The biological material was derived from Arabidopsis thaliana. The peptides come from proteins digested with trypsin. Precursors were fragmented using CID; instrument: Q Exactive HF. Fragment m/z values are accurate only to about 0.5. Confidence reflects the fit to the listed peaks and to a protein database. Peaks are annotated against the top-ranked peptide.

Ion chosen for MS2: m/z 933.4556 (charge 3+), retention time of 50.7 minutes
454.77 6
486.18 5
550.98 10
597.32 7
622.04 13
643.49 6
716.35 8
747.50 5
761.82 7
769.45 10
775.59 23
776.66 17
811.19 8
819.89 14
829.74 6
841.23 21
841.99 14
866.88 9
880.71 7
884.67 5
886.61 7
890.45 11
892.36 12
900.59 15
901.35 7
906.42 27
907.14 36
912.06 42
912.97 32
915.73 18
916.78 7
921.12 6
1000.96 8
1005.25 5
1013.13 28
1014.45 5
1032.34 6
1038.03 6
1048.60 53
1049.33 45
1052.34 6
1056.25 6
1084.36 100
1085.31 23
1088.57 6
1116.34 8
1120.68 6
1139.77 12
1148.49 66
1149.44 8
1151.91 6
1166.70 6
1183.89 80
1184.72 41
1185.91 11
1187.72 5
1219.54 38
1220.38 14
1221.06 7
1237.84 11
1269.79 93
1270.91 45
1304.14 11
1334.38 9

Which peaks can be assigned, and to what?
  811.19 y13++
  1013.13 y16++ +M(ox)EQ
  1048.60 y17++ +A
  1084.36 y18++ +A
  1148.49 y19++ +Q
  1183.89 y20++ +A
  1219.54 y21++ +A
  1269.79 y22++ +T
  1116.34 b20++
  1334.38 y23-H2O++
  486.18 b5-H2O

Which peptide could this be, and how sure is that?
1) LM(ox)TAAQAAM(ox)EQVYEAEYVSLHVRR | 99%

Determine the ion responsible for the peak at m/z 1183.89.
m/z 1183.89 corresponds to y20++, i.e. the last 20 residues (AQAAMEQVYEAEYVSLHVRR), charge 2+.